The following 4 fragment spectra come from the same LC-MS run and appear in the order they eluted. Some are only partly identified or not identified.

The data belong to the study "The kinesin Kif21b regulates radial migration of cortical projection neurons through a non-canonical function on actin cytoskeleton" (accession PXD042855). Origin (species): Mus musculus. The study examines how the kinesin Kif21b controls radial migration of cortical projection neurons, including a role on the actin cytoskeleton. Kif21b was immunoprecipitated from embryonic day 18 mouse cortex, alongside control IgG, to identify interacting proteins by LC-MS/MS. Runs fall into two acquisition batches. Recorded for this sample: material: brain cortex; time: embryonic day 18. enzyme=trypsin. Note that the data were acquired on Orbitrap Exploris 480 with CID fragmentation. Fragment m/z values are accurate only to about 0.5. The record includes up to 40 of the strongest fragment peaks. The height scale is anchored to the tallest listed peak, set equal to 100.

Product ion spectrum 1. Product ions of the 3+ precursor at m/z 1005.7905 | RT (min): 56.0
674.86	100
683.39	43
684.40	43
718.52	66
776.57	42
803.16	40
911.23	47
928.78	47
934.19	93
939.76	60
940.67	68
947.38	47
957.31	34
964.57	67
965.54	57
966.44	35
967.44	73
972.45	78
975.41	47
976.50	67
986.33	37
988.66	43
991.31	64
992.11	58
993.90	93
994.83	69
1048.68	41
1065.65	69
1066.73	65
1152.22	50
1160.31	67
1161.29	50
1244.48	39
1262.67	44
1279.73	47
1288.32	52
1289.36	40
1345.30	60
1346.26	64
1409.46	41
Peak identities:
- y6, 776.57
- y8, 964.57
- y9, 1065.65
- y11, 1279.73
- y17^2, 939.76
- y23^2, 1288.32
- y24^2, 1345.30
- y25^2, 1409.46
- y26^3, 972.45
- b9, 975.41
- b13^2, 718.52
Top candidate: TPQNSADC(+57.02)TYN(-17.03)LSSTLTLTSTQYNSHK
Certainty: 0.20
Close rivals: TPQNSADC(+57.02)TYNLSSTLTLTSTQYN(-17.03)SHK (confidence 0.10)
The peaks do not settle the modification site.

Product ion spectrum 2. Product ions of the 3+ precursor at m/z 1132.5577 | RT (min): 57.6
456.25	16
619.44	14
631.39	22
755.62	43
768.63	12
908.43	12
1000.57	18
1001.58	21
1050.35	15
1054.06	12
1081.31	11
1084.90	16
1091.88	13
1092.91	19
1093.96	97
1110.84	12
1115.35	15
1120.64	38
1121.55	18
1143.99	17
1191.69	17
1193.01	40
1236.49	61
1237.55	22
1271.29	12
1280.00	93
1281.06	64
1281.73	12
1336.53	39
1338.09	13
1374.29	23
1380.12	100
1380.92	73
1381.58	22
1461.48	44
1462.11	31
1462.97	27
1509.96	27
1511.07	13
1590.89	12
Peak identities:
- y6, 631.39
- y7, 768.63
- y20^2, 1050.35
- y21^2, 1093.96
- y22^2, 1143.99
- y23^2, 1193.01
- y24^2, 1236.49
- y25^2, 1280.00
- y26^2, 1336.53
- y27^2, 1380.12
- y28^2, 1461.48
- b22^2, 1091.88
- y25-H2O^2, 1271.29
- b5-NH3, 456.25
- b12-NH3, 1191.69
Top candidate: QSSGLYSLSSVVSVTSSSQPVTC(+57.02)N(+0.98)VAHPATNTK with an M+1 precursor
Certainty: 0.60
Close rivals: Q(+0.98)SSGLYSLSSVVSVTSSSQPVTC(+57.02)N(+0.98)VAHPATNTK (confidence 0.20); Q(+0.98)SSGLYSLSSVVSVTSSSQ(+0.98)PVTC(+57.02)NVAHPATNTK (confidence 0.10)

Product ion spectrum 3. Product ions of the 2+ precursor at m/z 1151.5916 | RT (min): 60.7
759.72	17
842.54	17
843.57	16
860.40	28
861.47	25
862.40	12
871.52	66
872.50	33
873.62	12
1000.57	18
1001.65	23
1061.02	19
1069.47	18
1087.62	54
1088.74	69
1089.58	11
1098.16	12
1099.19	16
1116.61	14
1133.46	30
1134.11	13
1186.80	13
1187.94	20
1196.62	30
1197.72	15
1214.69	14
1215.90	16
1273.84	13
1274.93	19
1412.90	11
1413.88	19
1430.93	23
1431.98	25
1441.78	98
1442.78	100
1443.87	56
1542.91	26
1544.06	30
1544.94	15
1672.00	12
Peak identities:
- y9, 871.52
- y10, 1000.57
- y11, 1087.62
- y12, 1186.80
- y13, 1273.84
- y15, 1441.78
- y16, 1542.91
- y20^2, 1001.65
- b8, 860.40
- b12, 1214.69
- b12-H2O, 1196.62
- y9 iso1, 872.50
- b12-H2O iso1, 1197.72
- y15 iso1, 1442.78
- y16 iso1, 1544.06
Top candidate: ADIVMTQTPASVSEPVGGTVTIK with an M+1 precursor
Certainty: 0.85
Intensity explained: 52%

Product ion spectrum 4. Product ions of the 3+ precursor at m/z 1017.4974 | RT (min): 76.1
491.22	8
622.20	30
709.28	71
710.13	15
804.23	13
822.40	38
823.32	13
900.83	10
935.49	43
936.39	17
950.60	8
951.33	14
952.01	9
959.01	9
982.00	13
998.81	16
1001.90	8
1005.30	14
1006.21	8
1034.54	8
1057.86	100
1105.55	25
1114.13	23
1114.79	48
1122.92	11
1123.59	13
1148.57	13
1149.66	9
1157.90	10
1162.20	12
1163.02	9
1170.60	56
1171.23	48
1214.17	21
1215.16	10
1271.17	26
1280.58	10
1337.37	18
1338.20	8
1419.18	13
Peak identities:
- y5, 622.20
- y6, 709.28
- y7, 822.40
- y8, 935.49
- y9, 1034.54
- y10, 1148.57
- y17^2, 959.01
- y20^2, 1123.59
- y25^2, 1419.18
- b16^2, 900.83
- b17^2, 951.33
- b19^2, 1057.86
- b20^2, 1114.79
- b21^2, 1171.23
- b21-H2O^2, 1162.20
- y4 or b4, 491.22
- a10 or b20-H2O^2, 1105.55
- b23-H2O^2 or y23-H2O^2, 1271.17
- y23^2 or b23^2, 1280.58
- y6 iso1, 710.13
- y7 iso1, 823.32
- y8 iso1, 936.39
- y10 iso1, 1149.66
Top candidate: VLYDAEISQ(+0.98)IHQSVTDTNVILSMDNSR with an M+1 precursor
Certainty: 0.65
Close rivals: VLYDAEISQIHQ(+0.98)SVTDTNVILSMDNSR with an M+1 precursor (confidence 0.25)